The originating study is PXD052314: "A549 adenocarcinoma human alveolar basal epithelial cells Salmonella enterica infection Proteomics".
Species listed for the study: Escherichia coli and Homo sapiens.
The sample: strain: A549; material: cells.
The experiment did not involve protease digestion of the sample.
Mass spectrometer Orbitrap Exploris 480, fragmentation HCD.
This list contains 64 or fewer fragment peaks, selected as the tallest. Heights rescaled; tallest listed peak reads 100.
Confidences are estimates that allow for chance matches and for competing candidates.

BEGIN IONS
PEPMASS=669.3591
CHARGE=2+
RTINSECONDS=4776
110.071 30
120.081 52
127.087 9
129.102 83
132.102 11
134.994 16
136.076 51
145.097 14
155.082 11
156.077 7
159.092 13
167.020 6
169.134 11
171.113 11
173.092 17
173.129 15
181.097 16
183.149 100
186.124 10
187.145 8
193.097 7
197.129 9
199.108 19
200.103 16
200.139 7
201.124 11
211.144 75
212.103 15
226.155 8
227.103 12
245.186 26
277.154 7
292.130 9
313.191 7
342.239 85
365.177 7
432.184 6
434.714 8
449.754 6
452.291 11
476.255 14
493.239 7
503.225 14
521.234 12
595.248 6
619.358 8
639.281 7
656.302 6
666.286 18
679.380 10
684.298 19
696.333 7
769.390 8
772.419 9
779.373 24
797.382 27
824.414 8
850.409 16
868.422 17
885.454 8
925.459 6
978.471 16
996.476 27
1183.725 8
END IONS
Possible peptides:
#1 ATGYGAYLAQPLL - near certain
Molecular formula: C63H96N14O18; Calculated monoisotopic mass: 1336.7027 Da; Precursor mass error: +0.7 ppm; Backbone bonds with an ion: 8 of 12; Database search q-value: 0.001; Protein match: Proteasome subunit beta type-4 (PSMB4, P28070); Location: 183-195
Annotation: 342.239 = y3, 136.076 = imm(Y), 996.476 = b10, 797.382 = b8, 245.186 = y2, 779.373 = b8-H2O, 684.298 = b7, 666.286 = b7-H2O, 173.092 = b2, 868.422 = b9, 978.471 = b10-H2O, 850.409 = b9-H2O, 212.103 = b3-H2O, 503.225 = b6-H2O, 145.097 = a2, 476.255 = internal YLAQ, 521.234 = b6, 155.082 = b2-H2O, 132.102 = y1, 292.130 = internal YGA, 769.390 = a8, 493.239 = a6, 432.184 = b5-H2O, 656.302 = a7